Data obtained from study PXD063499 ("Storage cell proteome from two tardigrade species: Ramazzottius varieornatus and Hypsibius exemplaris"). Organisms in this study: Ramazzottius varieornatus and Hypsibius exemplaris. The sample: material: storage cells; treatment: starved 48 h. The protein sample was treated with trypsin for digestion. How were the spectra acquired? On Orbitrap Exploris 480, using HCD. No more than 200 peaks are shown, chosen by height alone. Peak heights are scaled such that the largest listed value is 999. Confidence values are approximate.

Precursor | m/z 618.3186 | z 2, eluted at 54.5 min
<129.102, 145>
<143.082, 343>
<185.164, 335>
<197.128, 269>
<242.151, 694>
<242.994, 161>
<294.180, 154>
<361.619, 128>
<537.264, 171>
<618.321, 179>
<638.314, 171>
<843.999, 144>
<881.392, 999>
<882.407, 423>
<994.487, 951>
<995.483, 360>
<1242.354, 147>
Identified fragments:
129.102,y1-H2O
143.082,b2
242.151,b3
294.180,y2
537.264,y4
638.314,y5
881.392,y7
994.487,y8
995.483,y8 isotope
Call: AAVIDQTNEFK
Posterior probability: 99%
Other candidates: none close
Modifications: none
Precursor mass error: +2.7 ppm
Matched intensity: 69%
Backbone bonds with an ion: 6 of 10
Organism: Hypsibius exemplaris
Neutral mass: 1234.623 Da